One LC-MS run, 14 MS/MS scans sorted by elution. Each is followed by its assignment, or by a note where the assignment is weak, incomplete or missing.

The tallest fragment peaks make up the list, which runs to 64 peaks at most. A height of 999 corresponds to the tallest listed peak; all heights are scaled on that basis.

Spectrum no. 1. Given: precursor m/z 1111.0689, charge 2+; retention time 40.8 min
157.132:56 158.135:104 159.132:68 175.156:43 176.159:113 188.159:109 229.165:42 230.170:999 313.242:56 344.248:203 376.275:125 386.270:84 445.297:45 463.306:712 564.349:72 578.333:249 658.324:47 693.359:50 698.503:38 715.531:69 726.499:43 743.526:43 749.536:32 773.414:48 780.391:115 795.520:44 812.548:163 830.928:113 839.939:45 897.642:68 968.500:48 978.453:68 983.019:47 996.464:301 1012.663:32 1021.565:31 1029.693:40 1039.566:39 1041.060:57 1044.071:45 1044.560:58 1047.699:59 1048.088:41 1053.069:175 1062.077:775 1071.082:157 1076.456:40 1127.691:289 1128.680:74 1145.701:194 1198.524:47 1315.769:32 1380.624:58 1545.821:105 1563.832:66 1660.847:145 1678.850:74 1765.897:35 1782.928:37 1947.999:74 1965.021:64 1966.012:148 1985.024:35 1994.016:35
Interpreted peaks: y1 +K[+229.1629] at 376.275, y2 +S at 463.306, y3 +D at 578.333, y4 +D at 693.359, y5 +S at 780.391, y7 +SE at 996.464, y9 +SD at 1198.524, b1 +[+229.1629]-R at 386.270, b2 +K[+229.1629] at 743.526, y2-H2O at 445.297, y7-H2O at 978.453, y11-H3PO4 at 1380.624, b2-NH3 at 726.499, b3-H3PO4 at 812.548, b5-H3PO4 at 1012.663, b6-H3PO4 at 1127.691, b6-H3PO4++ at 564.349, b10-H3PO4 at 1545.821, b10-H3PO4++ at 773.414, b11-H3PO4 at 1660.847, b11-H3PO4++ at 830.928, a2 at 715.531, precursor-H3PO4++ at 1062.077, intact tag at 230.170
Likeliest peptide: [+229.1629]-RK[+229.1629]S[+79.9663]LSDSESDDSK[+229.1629], probability 0.95
PTMs: a TMT 6/10/11-plex tag on the N-terminus, a TMT 6/10/11-plex tag on K2, phosphorylation on S3 and a TMT 6/10/11-plex tag on K13
Calculated mass: 2220.1244 Da

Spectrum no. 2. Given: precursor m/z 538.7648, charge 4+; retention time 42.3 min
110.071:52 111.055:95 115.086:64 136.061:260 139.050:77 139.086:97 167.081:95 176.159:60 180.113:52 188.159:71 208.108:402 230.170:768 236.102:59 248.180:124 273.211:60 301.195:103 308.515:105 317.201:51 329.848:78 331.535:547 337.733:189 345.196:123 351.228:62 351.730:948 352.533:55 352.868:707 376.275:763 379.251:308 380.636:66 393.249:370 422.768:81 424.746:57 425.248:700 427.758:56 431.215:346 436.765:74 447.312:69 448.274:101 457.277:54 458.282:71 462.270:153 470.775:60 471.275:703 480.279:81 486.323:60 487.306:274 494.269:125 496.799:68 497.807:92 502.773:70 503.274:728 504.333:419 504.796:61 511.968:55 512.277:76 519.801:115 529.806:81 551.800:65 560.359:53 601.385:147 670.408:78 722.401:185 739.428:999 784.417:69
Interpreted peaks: y1 +K[+229.1629] at 376.275, y2 +Q at 504.333, y3 +P at 601.385, y3++ at 301.195, b1 +[+229.1629]-D at 345.196, b2++ +K[+229.1629] at 351.730, b3++ +M[+15.9949] at 425.248, y2-H2O at 486.323, y2-NH3 at 487.306, y4-H3PO4 at 670.408, b5-H3PO4++ at 503.274, b6-H3PO4++ at 551.800, a1 at 317.201, intact tag at 230.170
Likeliest peptide: [+229.1629]-DK[+229.1629]M[+15.9949]SS[+79.9663]PPSS[+79.9663]PQK[+229.1629], probability 0.70; else [+229.1629]-DK[+229.1629]M[+15.9949]S[+79.9663]SPPSS[+79.9663]PQK[+229.1629], probability 0.15; else [+229.1629]-DK[+229.1629]M[+15.9949]SS[+79.9663]PPS[+79.9663]SPQK[+229.1629], probability 0.10
Same sequence; the site is what is uncertain.

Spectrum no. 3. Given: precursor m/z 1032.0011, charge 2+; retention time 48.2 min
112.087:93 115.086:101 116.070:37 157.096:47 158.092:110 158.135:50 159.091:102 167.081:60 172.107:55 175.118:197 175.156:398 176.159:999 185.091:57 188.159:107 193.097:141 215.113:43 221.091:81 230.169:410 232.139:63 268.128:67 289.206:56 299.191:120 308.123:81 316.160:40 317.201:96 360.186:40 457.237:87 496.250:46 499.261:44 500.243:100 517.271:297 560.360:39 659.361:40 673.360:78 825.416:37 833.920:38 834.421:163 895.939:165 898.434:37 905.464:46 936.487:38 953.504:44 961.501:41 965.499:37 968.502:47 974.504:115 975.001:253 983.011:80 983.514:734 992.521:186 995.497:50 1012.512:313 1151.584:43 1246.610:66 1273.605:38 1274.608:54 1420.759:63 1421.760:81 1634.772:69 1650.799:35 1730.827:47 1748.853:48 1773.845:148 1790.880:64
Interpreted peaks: y1 +R at 175.118, y2 +G at 232.139, y5 +PST at 517.271, y7 +GV at 673.360, y10 +PNQ at 1012.512, y15++ at 833.920, b13 at 1730.827, y1-NH3 at 158.092, y2-NH3 at 215.113, y3-NH3 at 316.160, y5-H2O at 499.261, y5-NH3 at 500.243, y9-NH3 at 898.434, y11-NH3 at 1151.584, b6-H3PO4 at 953.504, precursor-H3PO4++ at 983.011, internal PNQGV at 496.250, immonium R-NH3 at 112.087, immonium W at 159.091, intact tag at 230.169
Likeliest peptide: [+229.1629]-S[+79.9663]PSWQRPNQGVPSTGR, probability 0.55; else [+229.1629]-SPS[+79.9663]WQRPNQGVPSTGR, probability 0.35
Same sequence; the site is what is uncertain.

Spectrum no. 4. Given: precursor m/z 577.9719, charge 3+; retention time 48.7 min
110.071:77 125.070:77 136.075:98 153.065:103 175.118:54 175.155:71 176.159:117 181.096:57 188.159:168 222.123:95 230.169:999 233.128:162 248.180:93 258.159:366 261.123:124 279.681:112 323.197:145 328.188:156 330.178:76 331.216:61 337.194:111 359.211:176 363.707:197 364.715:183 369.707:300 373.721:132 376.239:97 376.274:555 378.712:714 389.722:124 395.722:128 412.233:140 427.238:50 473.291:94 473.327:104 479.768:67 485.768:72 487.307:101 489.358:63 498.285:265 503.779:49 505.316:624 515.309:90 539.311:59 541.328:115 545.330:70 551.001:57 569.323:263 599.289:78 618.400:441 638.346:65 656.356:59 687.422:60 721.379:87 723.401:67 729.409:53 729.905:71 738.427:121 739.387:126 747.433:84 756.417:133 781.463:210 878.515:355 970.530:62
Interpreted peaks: y1 +K[+229.1629] at 376.274, y2 +E at 505.316, y3 +I at 618.400, y4 +Y at 781.463, y5 +P at 878.515, b1 +[+229.1629]-E at 359.211, b2 +R at 515.309, b2++ at 258.159, y2-H2O at 487.307, b2-NH3 at 498.285, b3-NH3 at 569.323, b4-H3PO4++ at 328.188, b5-H3PO4 at 756.417, b5-H3PO4++ at 378.712, b6-H3PO4++ at 427.238, a1 at 331.216, internal PY-CO at 233.128, internal PY at 261.123, immonium Y at 136.075, intact tag at 230.169
Likeliest peptide: [+229.1629]-ERAS[+79.9663]TPYIEK[+229.1629], probability 0.50; else [+229.1629]-ERAST[+79.9663]PYIEK[+229.1629], probability 0.50
Same sequence; the site is what is uncertain.

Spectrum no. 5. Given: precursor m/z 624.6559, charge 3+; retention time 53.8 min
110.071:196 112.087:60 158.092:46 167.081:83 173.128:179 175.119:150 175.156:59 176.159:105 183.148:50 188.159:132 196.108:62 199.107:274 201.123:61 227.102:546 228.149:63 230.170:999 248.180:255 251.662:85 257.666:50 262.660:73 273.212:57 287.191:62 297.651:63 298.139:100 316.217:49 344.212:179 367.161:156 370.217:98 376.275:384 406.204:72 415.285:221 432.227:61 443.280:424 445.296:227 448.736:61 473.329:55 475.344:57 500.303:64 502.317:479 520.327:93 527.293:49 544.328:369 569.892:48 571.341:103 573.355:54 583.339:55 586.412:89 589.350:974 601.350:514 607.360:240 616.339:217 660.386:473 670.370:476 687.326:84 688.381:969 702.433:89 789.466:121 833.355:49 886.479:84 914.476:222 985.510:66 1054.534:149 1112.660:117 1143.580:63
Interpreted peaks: y1 +K[+229.1629] at 376.275, y4 +SGS[+79.9663] at 687.326, b1 +[+229.1629]-G at 287.191, b2 +G at 344.212, b3 +V at 443.280, b4 +T at 544.328, b5 +G at 601.350, b6 +S at 688.381, b8 +PE at 914.476, b9 +A at 985.510, y2-H3PO4 at 445.296, y3-H3PO4 at 502.317, y3-H3PO4++ at 251.662, y4-H3PO4 at 589.350, y5-H3PO4 at 702.433, y6-H3PO4 at 789.466, b5-H2O at 583.339, b6-H2O at 670.370, b10-H2O at 1054.534, a2 at 316.217, a3 at 415.285, a5 at 573.355, a6 at 660.386, a8 at 886.479, internal VT-CO at 173.128, internal PE-CO at 199.107, internal VT at 201.123, internal PE at 227.102, internal PEA at 298.139, intact tag at 230.170
Likeliest peptide: [+229.1629]-GGVTGSPEASISGS[+79.9663]K[+229.1629], probability 0.95
PTMs: a TMT 6/10/11-plex tag on the N-terminus, phosphorylation on S14 and a TMT 6/10/11-plex tag on K15
Calculated mass: 1870.9443 Da

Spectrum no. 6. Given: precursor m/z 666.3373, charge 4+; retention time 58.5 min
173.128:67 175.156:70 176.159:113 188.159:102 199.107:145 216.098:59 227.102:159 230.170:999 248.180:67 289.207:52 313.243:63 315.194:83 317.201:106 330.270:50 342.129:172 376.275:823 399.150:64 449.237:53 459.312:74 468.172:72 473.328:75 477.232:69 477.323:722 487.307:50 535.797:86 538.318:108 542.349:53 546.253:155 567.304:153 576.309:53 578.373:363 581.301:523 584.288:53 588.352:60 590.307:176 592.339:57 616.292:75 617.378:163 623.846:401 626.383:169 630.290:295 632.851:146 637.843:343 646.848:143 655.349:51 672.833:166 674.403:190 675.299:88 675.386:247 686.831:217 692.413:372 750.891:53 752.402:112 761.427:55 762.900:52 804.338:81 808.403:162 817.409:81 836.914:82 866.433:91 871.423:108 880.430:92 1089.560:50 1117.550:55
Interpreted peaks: y1 +K[+229.1629] at 376.275, y2 +T at 477.323, y3 +T at 578.373, y4 +N at 692.413, b1 +[+229.1629]-S at 317.201, b2 +C[+57.0215] at 477.232, b6++ at 630.290, b7++ +I at 686.831, y2-H2O at 459.312, y4-H2O at 674.403, y4-NH3 at 675.386, b3-H3PO4 at 546.253, b4-H3PO4 at 675.299, b5-H3PO4 at 804.338, b6-H3PO4++ at 581.301, b7-H3PO4++ at 637.843, b9-H3PO4++ at 750.891, b10-H3PO4++ at 808.403, b11-H3PO4++ at 836.914, b12-H3PO4++ at 880.430, a1 at 289.207, a2 at 449.237, internal PE-CO at 199.107, internal NT at 216.098, internal PE at 227.102, internal PED at 342.129, internal PEDG at 399.150, internal EK[+229.1629] at 487.307, intact tag at 230.170
Likeliest peptide: [+229.1629]-SC[+57.0215]S[+79.9663]EEK[+229.1629]IPEDGSLNTTK[+229.1629], probability 0.98
PTMs: a TMT 6/10/11-plex tag on the N-terminus, carbamidomethylation on C2, phosphorylation on S3, a TMT 6/10/11-plex tag on K6 and a TMT 6/10/11-plex tag on K17
Calculated mass: 2661.3177 Da

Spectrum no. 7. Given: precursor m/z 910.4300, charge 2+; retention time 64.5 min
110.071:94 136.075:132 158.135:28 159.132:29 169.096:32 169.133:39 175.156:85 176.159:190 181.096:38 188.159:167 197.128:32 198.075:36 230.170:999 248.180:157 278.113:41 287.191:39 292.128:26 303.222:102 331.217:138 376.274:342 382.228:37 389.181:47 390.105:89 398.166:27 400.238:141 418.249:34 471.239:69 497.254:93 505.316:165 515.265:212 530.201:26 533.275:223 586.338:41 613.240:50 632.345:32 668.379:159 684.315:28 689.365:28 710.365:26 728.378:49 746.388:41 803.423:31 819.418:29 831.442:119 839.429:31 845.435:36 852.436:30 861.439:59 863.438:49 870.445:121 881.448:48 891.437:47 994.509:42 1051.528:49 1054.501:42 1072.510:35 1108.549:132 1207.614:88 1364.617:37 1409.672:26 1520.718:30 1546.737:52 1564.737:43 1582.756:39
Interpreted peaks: y1 +K[+229.1629] at 376.274, y2 +E at 505.316, y3 +Y at 668.379, y4 +Y at 831.442, y5 +Y at 994.509, y6 +G at 1051.528, y7 +G at 1108.549, y8 +V at 1207.614, b1 +[+229.1629]-T at 331.217, b3 +S[+79.9663]D at 613.240, b2-H3PO4 at 400.238, b3-H3PO4 at 515.265, b6-H3PO4 at 728.378, b7-H3PO4 at 891.437, b8-H3PO4 at 1054.501, a1 at 303.222, precursor-H3PO4++ at 861.439, internal GGY at 278.113, immonium Y at 136.075, intact tag at 230.170
Likeliest peptide: [+229.1629]-TS[+79.9663]DVGGYYYEK[+229.1629], probability 0.90; else [+229.1629]-T[+79.9663]SDVGGYYYEK[+229.1629], probability 0.05
Same sequence; the site is what is uncertain.
PTMs: a TMT 6/10/11-plex tag on the N-terminus, phosphorylation on S2 and a TMT 6/10/11-plex tag on K11
Calculated mass: 1818.8483 Da

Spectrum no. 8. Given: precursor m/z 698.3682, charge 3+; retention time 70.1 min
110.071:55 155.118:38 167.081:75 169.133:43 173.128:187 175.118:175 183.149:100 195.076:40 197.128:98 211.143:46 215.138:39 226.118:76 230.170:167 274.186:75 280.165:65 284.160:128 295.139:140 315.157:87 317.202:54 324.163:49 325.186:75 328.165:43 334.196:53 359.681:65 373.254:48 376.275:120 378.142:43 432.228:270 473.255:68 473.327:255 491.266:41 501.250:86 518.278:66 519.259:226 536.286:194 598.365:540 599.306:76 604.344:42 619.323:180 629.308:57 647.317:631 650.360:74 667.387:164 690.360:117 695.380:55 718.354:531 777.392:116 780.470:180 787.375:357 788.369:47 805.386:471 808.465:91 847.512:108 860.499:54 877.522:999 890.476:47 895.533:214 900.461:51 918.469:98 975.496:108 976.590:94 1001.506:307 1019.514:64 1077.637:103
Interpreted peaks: y1 +R at 175.118, y2 +V at 274.186, y3 +V at 373.254, y5 +PQ at 598.365, y8 +PLS[+79.9663] at 975.496, b1 +[+229.1629]-S at 317.202, b2 +D at 432.228, b3 +S at 519.259, b4 +Q at 647.317, b5 +A at 718.354, b6 +S at 805.386, b7 +L at 918.469, b8 +T at 1019.514, y6-H3PO4 at 667.387, y6-H3PO4++ at 334.196, y7-H3PO4 at 780.470, y8-H3PO4 at 877.522, y9-H3PO4 at 976.590, y10-H3PO4 at 1077.637, b3-H2O at 501.250, b4-H2O at 629.308, b6-H2O at 787.375, b7-H2O at 900.461, b8-H2O at 1001.506, a3 at 491.266, a4 at 619.323, a5 at 690.360, a6 at 777.392, a7 at 890.476, internal VP-CO at 169.133, internal PL-CO at 183.149, internal VP at 197.128, internal PL at 211.143, internal LT at 215.138, internal PQ at 226.118, internal PQV at 325.186, internal PLS[+79.9663] at 378.142, intact tag at 230.170
Likeliest peptide: [+229.1629]-SDSQASLTVPLS[+79.9663]PQVVR, probability 0.99
PTMs: a TMT 6/10/11-plex tag on the N-terminus and phosphorylation on S12
Calculated mass: 2092.0768 Da

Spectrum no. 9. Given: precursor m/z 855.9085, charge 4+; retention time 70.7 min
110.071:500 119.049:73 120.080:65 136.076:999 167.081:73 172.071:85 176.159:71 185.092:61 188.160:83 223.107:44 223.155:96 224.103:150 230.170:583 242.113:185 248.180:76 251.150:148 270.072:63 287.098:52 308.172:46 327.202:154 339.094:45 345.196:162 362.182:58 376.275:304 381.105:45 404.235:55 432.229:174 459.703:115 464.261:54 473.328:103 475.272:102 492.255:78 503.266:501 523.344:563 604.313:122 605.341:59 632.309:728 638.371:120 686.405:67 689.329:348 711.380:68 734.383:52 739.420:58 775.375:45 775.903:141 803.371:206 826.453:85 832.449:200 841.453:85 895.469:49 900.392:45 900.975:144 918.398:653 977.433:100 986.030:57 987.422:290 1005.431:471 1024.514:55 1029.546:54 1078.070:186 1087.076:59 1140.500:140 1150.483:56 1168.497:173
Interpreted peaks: y1 +K[+229.1629] at 376.275, y2 +F at 523.344, y3 +D at 638.371, y4 +T at 739.420, y5 +S at 826.453, b1 +[+229.1629]-D at 345.196, b2 +S at 432.229, b3 +A at 503.266, b4 +E at 632.309, b5 +G at 689.329, b6 +N at 803.371, b7 +D at 918.398, b8 +S at 1005.431, b9 +Y at 1168.497, y6-H3PO4 at 895.469, y7-H3PO4 at 1024.514, y10-H3PO4++ at 711.380, y11-H3PO4++ at 775.903, y12-H3PO4++ at 832.449, y13-H3PO4++ at 900.975, y15-H3PO4++ at 986.030, y16-H3PO4++ at 1029.546, y17-H3PO4++ at 1078.070, b7-H2O at 900.392, b8-H2O at 987.422, b9-H2O at 1150.483, a2 at 404.235, a3 at 475.272, a4 at 604.313, a6 at 775.375, a8 at 977.433, a9 at 1140.500, internal PS-H2O at 167.081, internal GN at 172.071, internal PS at 185.092, internal IH-CO at 223.155, internal PSG-H2O at 224.103, internal PSG at 242.113, internal IH at 251.150, internal GND at 287.098, internal GIH at 308.172, internal PSGIH at 492.255, internal PSGIHL at 605.341, immonium H at 110.071, immonium F at 120.080, immonium Y at 136.076, intact tag at 230.170
Likeliest peptide: [+229.1629]-DSAEGNDSYPSGIHLELQRES[+79.9663]STDFK[+229.1629], probability 0.90; else [+229.1629]-DSAEGNDSYPSGIHLELQRESS[+79.9663]TDFK[+229.1629], probability 0.10
Same sequence; the site is what is uncertain.
PTMs: a TMT 6/10/11-plex tag on the N-terminus, phosphorylation on S21 and a TMT 6/10/11-plex tag on K26
Calculated mass: 3419.5924 Da

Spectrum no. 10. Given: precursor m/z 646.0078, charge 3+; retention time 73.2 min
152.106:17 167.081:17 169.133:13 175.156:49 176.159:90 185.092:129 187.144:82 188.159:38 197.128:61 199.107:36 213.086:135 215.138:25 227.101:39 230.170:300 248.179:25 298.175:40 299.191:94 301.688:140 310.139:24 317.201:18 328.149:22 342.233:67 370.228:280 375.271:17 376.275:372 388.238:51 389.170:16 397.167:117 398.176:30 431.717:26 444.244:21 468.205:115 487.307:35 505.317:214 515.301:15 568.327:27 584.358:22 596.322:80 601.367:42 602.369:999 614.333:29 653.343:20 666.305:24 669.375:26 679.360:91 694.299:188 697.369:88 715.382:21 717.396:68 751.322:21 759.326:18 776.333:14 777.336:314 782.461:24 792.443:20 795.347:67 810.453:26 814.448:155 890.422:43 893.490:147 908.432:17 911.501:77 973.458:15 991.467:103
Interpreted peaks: y1 +K[+229.1629] at 376.275, y2 +E at 505.317, y3 +P at 602.369, y3++ at 301.688, y4 +D at 717.396, y5 +P at 814.448, b1 +[+229.1629]-S[+79.9663] at 397.167, b2 +A at 468.205, b4 +PE at 694.299, b5 +T at 795.347, b6 +L at 908.432, y2-H2O at 487.307, y3-H2O at 584.358, b2-H3PO4 at 370.228, b4-H3PO4 at 596.322, b5-H3PO4 at 697.369, b5-H2O at 777.336, b6-H3PO4 at 810.453, b6-H2O at 890.422, b7-H3PO4 at 911.501, b7-H2O at 991.467, a4 at 666.305, internal PD-CO at 185.092, internal TL-CO at 187.144, internal TL-H2O at 197.128, internal PE-CO at 199.107, internal PD at 213.086, internal TL at 215.138, internal PE at 227.101, internal PDP at 310.139, internal PET at 328.149, intact tag at 230.170
Likeliest peptide: [+229.1629]-S[+79.9663]APETLTLPDPEK[+229.1629], probability 0.99
PTMs: a TMT 6/10/11-plex tag on the N-terminus, phosphorylation on S1 and a TMT 6/10/11-plex tag on K13
Calculated mass: 1935.0008 Da

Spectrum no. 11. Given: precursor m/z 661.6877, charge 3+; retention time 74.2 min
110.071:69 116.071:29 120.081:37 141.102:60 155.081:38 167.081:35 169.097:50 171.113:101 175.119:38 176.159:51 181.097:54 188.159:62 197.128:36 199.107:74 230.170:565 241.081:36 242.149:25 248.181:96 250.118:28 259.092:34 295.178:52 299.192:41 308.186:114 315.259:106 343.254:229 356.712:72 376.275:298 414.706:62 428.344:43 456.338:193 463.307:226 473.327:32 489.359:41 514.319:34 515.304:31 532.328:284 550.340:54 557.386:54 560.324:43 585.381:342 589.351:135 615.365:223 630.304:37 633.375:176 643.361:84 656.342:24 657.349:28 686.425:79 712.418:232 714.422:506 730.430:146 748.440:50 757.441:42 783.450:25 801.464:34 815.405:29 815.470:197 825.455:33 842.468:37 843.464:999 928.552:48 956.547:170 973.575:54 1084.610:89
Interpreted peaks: y1 +K[+229.1629] at 376.275, y2 +S at 463.307, y3 +S[+79.9663] at 630.304, y5++ +PT at 414.706, b1 +[+229.1629]-L at 343.254, b2 +L at 456.338, b3 +E at 585.381, b4 +E at 714.422, b5 +E at 843.464, b6 +I at 956.547, b7 +Q at 1084.610, y3-H3PO4 at 532.328, y4-H3PO4 at 633.375, y5-H3PO4 at 730.430, y6-H3PO4 at 801.464, b5-H2O at 825.455, a1 at 315.259, a2 at 428.344, a3 at 557.386, a4 at 686.425, a5 at 815.470, a6 at 928.552, internal AP-CO at 141.102, internal AP at 169.097, internal PT-CO at 171.113, internal PT-H2O at 181.097, internal PT at 199.107, internal EE-H2O at 241.081, internal IQ at 242.149, internal EE at 259.092, intact tag at 230.170
Likeliest peptide: [+229.1629]-LLEEEIQAPTS[+79.9663]SK[+229.1629], probability 0.70; else [+229.1629]-LLEEEIQAPT[+79.9663]SSK[+229.1629], probability 0.30
Same sequence; the site is what is uncertain.

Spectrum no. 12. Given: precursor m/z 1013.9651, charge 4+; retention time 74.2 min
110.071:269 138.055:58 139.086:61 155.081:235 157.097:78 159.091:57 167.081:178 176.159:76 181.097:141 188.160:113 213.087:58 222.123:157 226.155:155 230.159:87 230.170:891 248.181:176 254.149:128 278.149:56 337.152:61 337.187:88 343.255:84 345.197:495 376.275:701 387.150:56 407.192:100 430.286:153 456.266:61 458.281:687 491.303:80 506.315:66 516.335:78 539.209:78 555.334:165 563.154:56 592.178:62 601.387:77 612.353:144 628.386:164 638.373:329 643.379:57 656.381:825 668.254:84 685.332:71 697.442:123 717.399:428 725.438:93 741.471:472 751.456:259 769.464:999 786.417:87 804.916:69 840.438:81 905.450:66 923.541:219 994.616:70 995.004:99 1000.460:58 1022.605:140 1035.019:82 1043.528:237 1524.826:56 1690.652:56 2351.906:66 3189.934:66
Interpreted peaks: y1 +K[+229.1629] at 376.275, y2 +D at 491.303, y4 +PE at 717.399, b1 +[+229.1629]-D at 345.197, b2 +L at 458.281, b3 +P at 555.334, b4 +T at 656.381, b5 +I at 769.464, b7 +PG at 923.541, b8 +V at 1022.605, y5-H3PO4 at 786.417, y12-H3PO4++ at 804.916, y13-H3PO4++ at 840.438, b4-H2O at 638.373, b5-H2O at 751.456, a2 at 430.286, a4 at 628.386, a5 at 741.471, a8 at 994.616, internal PG at 155.081, internal GV at 157.097, internal PGV at 254.149, internal PSSD at 387.150, immonium H at 110.071, intact tag at 230.170
Likeliest peptide: [+229.1629]-DLPTIPGVTS[+79.9663]PSSDEPPM[+15.9949]EASQSHLRNS[+79.9663]PEDK[+229.1629], probability 0.55; else [+229.1629]-DLPTIPGVTSPSS[+79.9663]DEPPM[+15.9949]EASQSHLRNS[+79.9663]PEDK[+229.1629], probability 0.10; else [+229.1629]-DLPTIPGVTSPS[+79.9663]SDEPPM[+15.9949]EASQSHLRNS[+79.9663]PEDK[+229.1629], probability 0.10; else [+229.1629]-DLPTIPGVT[+79.9663]SPSSDEPPM[+15.9949]EASQSHLRNS[+79.9663]PEDK[+229.1629], probability 0.05; else anything else, probability 0.20
Same sequence; the site is what is uncertain.

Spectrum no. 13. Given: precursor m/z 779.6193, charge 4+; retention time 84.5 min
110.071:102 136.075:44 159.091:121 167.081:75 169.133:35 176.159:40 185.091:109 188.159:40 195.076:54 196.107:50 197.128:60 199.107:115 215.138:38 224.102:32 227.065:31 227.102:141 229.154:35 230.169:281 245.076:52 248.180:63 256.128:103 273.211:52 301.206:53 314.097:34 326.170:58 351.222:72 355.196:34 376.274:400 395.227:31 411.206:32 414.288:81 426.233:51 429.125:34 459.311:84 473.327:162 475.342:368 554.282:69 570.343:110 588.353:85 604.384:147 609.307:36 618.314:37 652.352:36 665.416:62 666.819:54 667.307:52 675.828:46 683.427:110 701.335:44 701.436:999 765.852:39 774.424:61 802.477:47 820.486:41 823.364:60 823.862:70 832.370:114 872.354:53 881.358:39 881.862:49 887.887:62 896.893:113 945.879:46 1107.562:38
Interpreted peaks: y1 +K[+229.1629] at 376.274, y2 +V at 475.342, y3 +E at 604.384, y4 +P at 701.436, y4++ at 351.222, b1 +[+229.1629]-A at 301.206, b2 +L at 414.288, b10++ at 667.307, b4-H3PO4 at 570.343, b5-H3PO4 at 683.427, b6-H3PO4 at 820.486, b9-H3PO4 at 1107.562, b9-H3PO4++ at 554.282, b10-H3PO4++ at 618.314, b11-H3PO4++ at 675.828, b14-H3PO4++ at 881.358, b15-H3PO4++ at 945.879, a1 at 273.211, a3 at 473.327, internal LT-H2O at 197.128, internal PE-CO at 199.107, internal LT at 215.138, internal ED-H2O at 227.065, internal PE at 227.102, internal ED at 245.076, internal PEV at 326.170, immonium H at 110.071, intact tag at 230.169, b14-H3PO4++ isotope at 881.862
Likeliest peptide: [+229.1629]-ALSS[+79.9663]LHGDDQDS[+79.9663]EDEVLTIPEVK[+229.1629], probability 0.50; else [+229.1629]-ALS[+79.9663]SLHGDDQDS[+79.9663]EDEVLTIPEVK[+229.1629], probability 0.45
Same sequence; the site is what is uncertain.

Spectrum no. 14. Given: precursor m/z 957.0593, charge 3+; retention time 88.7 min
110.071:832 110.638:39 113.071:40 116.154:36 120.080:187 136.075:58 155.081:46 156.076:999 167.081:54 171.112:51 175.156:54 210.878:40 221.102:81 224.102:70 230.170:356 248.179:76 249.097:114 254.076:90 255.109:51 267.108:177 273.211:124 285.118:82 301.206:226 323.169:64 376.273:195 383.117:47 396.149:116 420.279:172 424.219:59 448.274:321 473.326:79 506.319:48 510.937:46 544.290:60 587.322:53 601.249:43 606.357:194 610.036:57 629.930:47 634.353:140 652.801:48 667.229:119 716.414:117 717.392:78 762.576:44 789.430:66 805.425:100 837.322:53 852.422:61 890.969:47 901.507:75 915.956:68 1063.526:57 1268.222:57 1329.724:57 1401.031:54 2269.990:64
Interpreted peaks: y1 +H at 156.076, y2 +E at 285.118, b1 +[+229.1629]-A at 301.206, b2 +F at 448.274, b3 +W at 634.353, b5 +M[+15.9949]A at 852.422, y2-H2O at 267.108, y3-H2O at 396.149, b4-CH4SO at 717.392, b6-CH4SO at 901.507, a1 at 273.211, a2 at 420.279, a3 at 606.357, internal IG at 171.112, immonium H at 110.071, immonium F at 120.080, intact tag at 230.170
Likeliest peptide: [+229.1629]-AFWM[+15.9949]AIGGDRDEIEGLS[+79.9663]S[+79.9663]DEEH, probability 0.90
PTMs: a TMT 6/10/11-plex tag on the N-terminus, oxidation on M4, phosphorylation on S17 and phosphorylation on S18
Calculated mass: 2868.1554 Da

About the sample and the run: The specimen is from Homo sapiens. Sample conditions: strain: KKU-100; material: biliary tract cancer cells; extract: IMAC phosphopeptide enrichment. Proteolysis: trypsin. The spectra were recorded on Q Exactive.